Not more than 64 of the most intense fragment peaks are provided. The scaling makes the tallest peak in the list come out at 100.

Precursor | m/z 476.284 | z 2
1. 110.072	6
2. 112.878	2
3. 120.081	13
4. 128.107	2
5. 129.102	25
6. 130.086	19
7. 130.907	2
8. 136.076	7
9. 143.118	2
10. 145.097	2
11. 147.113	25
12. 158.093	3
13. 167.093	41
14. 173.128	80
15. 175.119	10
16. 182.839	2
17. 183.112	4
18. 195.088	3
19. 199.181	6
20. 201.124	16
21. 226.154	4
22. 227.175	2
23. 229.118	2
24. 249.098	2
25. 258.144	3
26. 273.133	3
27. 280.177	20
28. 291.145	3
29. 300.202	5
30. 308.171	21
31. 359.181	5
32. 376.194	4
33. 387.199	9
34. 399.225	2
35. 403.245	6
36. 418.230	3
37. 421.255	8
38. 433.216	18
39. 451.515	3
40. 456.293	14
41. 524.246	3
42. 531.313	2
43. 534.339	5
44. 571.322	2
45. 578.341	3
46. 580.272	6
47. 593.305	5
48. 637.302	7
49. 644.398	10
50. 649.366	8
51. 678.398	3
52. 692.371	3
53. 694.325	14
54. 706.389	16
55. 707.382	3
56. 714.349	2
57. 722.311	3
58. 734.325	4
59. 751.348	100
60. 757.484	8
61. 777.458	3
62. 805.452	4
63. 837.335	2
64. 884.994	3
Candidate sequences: {"H(+57.02)IIIDGVK": "80%", "(+57.02)-HIIIDGVK": "10%"}
Localization is not certain.
Source protein: Glyceraldehyde-3-phosphate dehydrogenase 1 (TDH1, P00360)
Residues: 64-71
Labelled peaks (best match): imm H at 110.072, y1-H2O at 129.102, y1-NH3 at 130.086, y1 at 147.113, a1 at 167.093, a2 at 280.177, b2 at 308.171, internal IIDG at 399.225, b3-H2O at 403.245, y4 at 418.230, b3 at 421.255, y5 at 531.313, b4 at 534.339, y6 at 644.398, b5 at 649.366, a6 at 678.398, b6 at 706.389, y7 at 757.484, a7 at 777.458, b7 at 805.452

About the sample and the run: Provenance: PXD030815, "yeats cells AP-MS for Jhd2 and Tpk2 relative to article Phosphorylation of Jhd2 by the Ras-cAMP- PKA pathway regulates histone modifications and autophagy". The biological material was derived from Saccharomyces cerevisiae. Recorded for this sample: material: affinity-purified protein complexes from cell lysate; medium: YPD rich medium; time: grown to OD600 1.0; extract: anti-FLAG or IgG bead affinity purification, on-bead trypsin digest. The digest was prepared with trypsin. MS2 spectra: HCD, acquired on Q Exactive HF.